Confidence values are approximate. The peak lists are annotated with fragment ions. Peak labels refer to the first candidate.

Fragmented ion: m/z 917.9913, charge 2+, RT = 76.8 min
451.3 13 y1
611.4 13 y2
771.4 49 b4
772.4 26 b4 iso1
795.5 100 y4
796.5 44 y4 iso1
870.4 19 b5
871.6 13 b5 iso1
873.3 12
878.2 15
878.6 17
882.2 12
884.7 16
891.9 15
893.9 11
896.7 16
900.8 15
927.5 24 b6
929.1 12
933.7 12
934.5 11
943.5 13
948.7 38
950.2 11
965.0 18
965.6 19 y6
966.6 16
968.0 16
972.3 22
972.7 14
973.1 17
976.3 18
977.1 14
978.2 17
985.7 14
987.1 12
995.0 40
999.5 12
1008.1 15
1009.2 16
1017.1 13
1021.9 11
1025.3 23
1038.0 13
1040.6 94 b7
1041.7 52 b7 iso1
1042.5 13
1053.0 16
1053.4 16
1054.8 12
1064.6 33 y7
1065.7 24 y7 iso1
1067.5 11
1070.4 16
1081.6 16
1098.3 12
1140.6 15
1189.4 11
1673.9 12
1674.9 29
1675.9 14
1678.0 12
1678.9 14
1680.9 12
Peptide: [+304.2071]-GMYDVGLPSC[+57.0215]K[+304.2071] - 0.99
PTMs: a TMTpro tag on the N-terminus, carbamidomethylation on C10 and a TMTpro tag on K11; Monoisotopic mass: 1833.9614 Da; Bonds covered: 6 of 10; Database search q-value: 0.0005; Protein: UDP-N-acetylhexosamine pyrophosphorylase (UAP1, A0A5F8A631); Organism: Macaca mulatta; Neutral mass: 1833.968 Da

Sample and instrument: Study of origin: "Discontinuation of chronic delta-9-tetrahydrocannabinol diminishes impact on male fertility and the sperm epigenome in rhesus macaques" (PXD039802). Sample species: Macaca mulatta. Sample details: run type: fraction series; material: seminal fluid; mixed conditions: pre-THC, moderate THC, heavy THC and post-discontinuation samples plus pooled reference. Peptides were produced with trypsin as the protease. Data were collected on Orbitrap Fusion. MS2 resolution: low (0.5 m/z tolerance).